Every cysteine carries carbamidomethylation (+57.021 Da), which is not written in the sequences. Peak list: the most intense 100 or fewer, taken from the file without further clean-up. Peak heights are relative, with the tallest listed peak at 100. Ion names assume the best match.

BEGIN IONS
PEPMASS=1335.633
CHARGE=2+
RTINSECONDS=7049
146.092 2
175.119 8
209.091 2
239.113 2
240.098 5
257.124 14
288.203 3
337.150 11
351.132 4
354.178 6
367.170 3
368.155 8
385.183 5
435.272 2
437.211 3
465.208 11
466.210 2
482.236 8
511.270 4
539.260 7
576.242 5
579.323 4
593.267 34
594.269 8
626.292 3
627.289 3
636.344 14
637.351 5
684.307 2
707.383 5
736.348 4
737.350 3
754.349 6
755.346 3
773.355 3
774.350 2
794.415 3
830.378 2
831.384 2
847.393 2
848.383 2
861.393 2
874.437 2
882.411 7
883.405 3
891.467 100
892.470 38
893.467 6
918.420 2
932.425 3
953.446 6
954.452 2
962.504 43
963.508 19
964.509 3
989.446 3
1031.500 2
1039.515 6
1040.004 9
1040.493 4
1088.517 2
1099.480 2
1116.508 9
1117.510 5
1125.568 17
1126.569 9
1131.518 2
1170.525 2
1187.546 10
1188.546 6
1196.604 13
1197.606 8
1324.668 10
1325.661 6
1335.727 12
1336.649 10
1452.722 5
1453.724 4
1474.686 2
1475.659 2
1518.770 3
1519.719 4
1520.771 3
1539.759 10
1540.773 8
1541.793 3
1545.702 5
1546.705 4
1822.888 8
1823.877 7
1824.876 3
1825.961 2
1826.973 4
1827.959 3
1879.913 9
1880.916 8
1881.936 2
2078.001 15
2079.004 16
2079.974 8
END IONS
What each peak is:
175.119 → y1
288.203 → y2
435.272 → y3
579.323 → y5
636.344 → y6
707.383 → y7
794.415 → y8
891.467 → y9
962.504 → y10
1125.568 → y11
1196.604 → y12
1324.668 → y13
1452.722 → y14
1539.759 → y15
1822.888 → y17
1879.913 → y18
2078.001 → y20
1039.515 → y20(2+)
209.091 → b2
337.150 → b3
465.208 → b4
593.267 → b5
848.383 → b8
1131.518 → b10
1474.686 → b13
1545.702 → b14
874.437 → y9-NH3
576.242 → b5-NH3
773.355 → b7-H2O
830.378 → b8-H2O
437.211 → a4
257.124 → internal-QQ
354.178 → internal-PQQ
385.183 → internal-QQQ
482.236 → internal-PQQQ
539.260 → internal-PTGPW
626.292 → internal-PTGPWS
627.289 → internal-PWSQQ
466.210 → b4 M+1
594.269 → b5 M+1
637.351 → y6 M+1
831.384 → b8-H2O M+1
892.470 → y9 M+1
893.467 → y9 M+2
963.508 → y10 M+1
964.509 → y10 M+2
1126.569 → y11 M+1
1197.606 → y12 M+1
1325.661 → y13 M+1
1453.724 → y14 M+1
1540.773 → y15 M+1
1546.705 → b14 M+1
1823.877 → y17 M+1
1824.876 → y17 M+2
1880.916 → y18 M+1
2079.004 → y20 M+1
ID: [Gln->pyro-Glu]-QPQQQPTGPWSQQAYAPSAGGSFLR
Certainty: 0.99
Mods: cyclisation to pyroglutamate on the N-terminus
Molecular formula: C119H172N34O37
Share of listed intensity explained: 75%
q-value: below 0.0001
Neutral mass: 2669.251 Da

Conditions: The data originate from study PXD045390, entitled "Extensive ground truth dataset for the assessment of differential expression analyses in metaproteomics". FASP (pure cultures, matrix 1) or S-Trap (matrices 2, 3) lysis and tryptic digestion, C18 desalting; peptides mixed at defined ratios; 1 µg on 75 cm C18 nanoLC, 140 min gradient, Orbitrap Exploris 480 DDA top15. The enzyme used for digestion was trypsin. The peptide ions were fragmented by HCD; the mass spectrometer was Orbitrap Exploris 480.